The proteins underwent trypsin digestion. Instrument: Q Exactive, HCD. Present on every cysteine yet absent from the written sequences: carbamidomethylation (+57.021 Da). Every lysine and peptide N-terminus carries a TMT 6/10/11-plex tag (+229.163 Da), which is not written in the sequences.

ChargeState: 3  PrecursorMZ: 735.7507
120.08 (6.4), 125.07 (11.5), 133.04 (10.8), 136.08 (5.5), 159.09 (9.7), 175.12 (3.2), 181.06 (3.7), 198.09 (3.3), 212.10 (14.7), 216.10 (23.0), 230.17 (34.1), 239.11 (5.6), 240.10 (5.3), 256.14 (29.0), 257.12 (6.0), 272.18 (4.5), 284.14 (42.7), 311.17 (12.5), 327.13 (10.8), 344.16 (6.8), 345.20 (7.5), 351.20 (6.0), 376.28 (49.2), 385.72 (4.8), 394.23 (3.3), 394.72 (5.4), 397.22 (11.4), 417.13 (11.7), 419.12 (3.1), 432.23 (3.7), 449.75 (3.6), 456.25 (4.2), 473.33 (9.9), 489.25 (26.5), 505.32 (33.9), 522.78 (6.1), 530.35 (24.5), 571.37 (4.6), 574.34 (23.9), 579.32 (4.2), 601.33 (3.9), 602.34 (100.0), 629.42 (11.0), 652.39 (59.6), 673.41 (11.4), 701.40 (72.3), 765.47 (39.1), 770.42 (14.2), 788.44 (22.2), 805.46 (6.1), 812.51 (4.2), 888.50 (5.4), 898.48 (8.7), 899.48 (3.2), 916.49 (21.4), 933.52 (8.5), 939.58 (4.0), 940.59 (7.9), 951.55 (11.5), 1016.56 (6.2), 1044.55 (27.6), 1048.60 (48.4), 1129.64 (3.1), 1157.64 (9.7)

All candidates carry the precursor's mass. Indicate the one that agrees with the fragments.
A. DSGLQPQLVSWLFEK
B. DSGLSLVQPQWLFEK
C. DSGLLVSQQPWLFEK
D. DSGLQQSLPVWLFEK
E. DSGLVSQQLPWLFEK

E; DSGLVSQQLPWLFEK. Looking at matched b and y ions, we get 9 for A, 9 for B, 11 for C, 10 for D and 15 for E.

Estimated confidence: secure
Fragment annotation:
b4 602.34
b5 701.40
y3 652.39
y1 376.28
y6 1048.60
internal-PW 284.14
y4 765.47
cleaved tag 230.17
y2 505.32
internal-PW-CO 256.14
b8 1044.55
b3 489.25
a4 574.34
internal-SQ 216.10
b6 788.44
b7 916.49
b6-H2O 770.42
y5 951.55
internal-LPW 397.22
a5 673.41
b9 1157.64
Imm-W 159.09
b7-H2O 898.48
b1 345.20
internal-SQQ 344.16
Imm-F 120.08
a8 1016.56
internal-QQ 257.12
a7 888.50
b2 432.23
internal-SQ-H2O 198.09
b7-NH3 899.48
a9 1129.64